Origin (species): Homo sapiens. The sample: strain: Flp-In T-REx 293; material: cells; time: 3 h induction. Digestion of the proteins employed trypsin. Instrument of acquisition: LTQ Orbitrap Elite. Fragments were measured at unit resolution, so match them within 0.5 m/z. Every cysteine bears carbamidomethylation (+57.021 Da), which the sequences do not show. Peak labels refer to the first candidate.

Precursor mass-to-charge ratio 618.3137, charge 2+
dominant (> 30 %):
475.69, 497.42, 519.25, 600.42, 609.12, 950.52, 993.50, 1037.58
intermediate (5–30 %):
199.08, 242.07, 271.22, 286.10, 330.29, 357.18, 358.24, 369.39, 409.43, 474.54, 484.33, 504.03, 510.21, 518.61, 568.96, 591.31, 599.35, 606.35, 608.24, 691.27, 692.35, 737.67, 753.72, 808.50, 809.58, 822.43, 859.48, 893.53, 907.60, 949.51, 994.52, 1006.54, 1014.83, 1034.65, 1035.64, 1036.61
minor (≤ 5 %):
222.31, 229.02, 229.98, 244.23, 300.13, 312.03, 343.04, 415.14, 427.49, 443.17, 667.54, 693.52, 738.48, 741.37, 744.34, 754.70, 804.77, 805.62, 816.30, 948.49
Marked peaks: 222.31 y2 +AK(+4) | 950.52 y8 | 475.69 y8^2 | 1037.58 y9 +S | 519.25 y9^2 | 568.96 y10^2 +V | 199.08 b2 +VV | 286.10 b3 +S | 510.21 y9-H2O^2 | 609.12 prec-H2O^2
Plausible peptides: {"VVSPWNSEDAK(+4)": "95%"}
Modifications: a SILAC label on K11; Explained intensity: 46%; Backbone bonds with an ion: 4 of 10; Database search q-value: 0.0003; Protein's organism: Homo sapiens; Order taken from the database: P4-D9, A10-K11